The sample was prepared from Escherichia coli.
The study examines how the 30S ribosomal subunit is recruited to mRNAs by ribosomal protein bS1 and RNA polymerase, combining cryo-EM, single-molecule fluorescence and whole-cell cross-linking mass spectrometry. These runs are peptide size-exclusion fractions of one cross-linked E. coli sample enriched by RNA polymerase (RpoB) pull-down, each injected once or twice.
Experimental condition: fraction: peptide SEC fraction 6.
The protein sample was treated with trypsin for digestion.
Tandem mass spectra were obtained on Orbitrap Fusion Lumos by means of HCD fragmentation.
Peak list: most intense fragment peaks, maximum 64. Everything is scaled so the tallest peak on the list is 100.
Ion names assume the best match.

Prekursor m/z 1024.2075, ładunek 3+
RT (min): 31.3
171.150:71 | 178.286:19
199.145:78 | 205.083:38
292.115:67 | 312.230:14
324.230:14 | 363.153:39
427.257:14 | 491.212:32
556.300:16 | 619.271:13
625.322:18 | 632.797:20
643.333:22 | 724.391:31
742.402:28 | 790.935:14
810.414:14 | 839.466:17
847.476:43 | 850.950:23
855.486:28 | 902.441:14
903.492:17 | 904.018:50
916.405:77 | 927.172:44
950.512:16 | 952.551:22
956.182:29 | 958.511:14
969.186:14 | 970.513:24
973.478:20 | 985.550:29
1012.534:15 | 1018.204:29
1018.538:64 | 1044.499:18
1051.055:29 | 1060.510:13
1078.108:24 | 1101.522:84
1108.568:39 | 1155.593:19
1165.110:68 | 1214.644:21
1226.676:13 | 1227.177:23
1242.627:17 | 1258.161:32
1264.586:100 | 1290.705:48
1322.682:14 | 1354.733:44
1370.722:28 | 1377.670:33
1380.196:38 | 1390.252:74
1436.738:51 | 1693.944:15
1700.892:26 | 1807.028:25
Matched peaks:
| m/z | ion |
|---|---|
| 171.150 | a(2)+ |
| 199.145 | b(2)+ |
| 205.083 | y(2)+ |
| 292.115 | y(3)+ |
| 312.230 | b(3)+ |
| 324.230 | internal-PLL |
| 363.153 | y(4)+ |
| 427.257 | b(4)+ |
| 491.212 | y(5)+ |
| 556.300 | b(5)+ |
| 619.271 | y(6)+ |
| 625.322 | b(6)-H2O+ |
| 632.797 | y(12)++ |
| 643.333 | b(6)+ |
| 724.391 | b(7)-H2O+ |
| 742.402 | b(7)+ |
| 790.935 | b(15)++ |
| 847.476 | b(16)++ |
| 850.950 | y(16)++ |
| 855.486 | b(8)+ |
| 904.018 | b(17)++ |
| 916.405 | y(9)+ |
| 958.511 | y(18)++ |
| 970.513 | b(9)+ |
| 985.550 | b(18)++ |
| 1018.204 | p-H2O+++ |
| 1018.538 | p-NH3+++ |
| 1044.499 | y(10)+ |
| 1051.055 | y(20)++ |
| 1078.108 | b(20)++ |
| 1101.522 | y(11)+ |
| 1108.568 | y(21)++ |
| 1155.593 | b(11)+ |
| 1165.110 | y(22)++ |
| 1214.644 | y(23)++ |
| 1226.676 | b(23)++ |
| 1227.177 | b(23)++ isotope |
| 1242.627 | b(12)+ |
| 1258.161 | y(24)++ |
| 1264.586 | y(12)+ |
| 1290.705 | b(24)++ |
| 1322.682 | y(25)++ |
| 1354.733 | b(25)++ |
| 1370.722 | b(13)+ |
| 1377.670 | y(13)+ |
| 1380.196 | y(26)++ |
| 1390.252 | b(26)++ |
| 1436.738 | y(27)++ |
| 1693.944 | b(16)+ |
| 1700.892 | y(16)+ |
| 1807.028 | b(17)+ |
Leading candidate: VVIDESVIDGQSKPLLIYGKPEAQQASGE
P(correct): 99%
Modified residues: none; Formula: C135H220N34O47; Theoretical neutral mass: 3069.5870 Da; Precursor error: +4.4 ppm; Share of listed intensity explained: 88%; Source protein: ATP-dependent Clp protease ATP-binding subunit ClpX (clpX, P0A6H3); Residues: 396-424; Organism: Escherichia coli